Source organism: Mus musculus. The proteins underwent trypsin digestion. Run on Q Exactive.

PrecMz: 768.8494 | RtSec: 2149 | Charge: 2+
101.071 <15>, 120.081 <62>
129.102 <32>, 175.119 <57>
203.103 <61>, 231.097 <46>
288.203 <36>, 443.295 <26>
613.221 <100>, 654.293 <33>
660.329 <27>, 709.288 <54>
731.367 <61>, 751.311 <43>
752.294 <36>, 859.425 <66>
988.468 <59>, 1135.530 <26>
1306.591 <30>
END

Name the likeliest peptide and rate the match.
TEGNFEQANEELR
Conf.: confident

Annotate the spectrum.
Q immonium = 101.071; F immonium = 120.081; y1 = 175.119; a2 = 203.103; b2 = 231.097; y2 = 288.203; y5 = 660.329; y6 = 731.367; y7 = 859.425; y8 = 988.468; y9 = 1135.530; y11 = 1306.591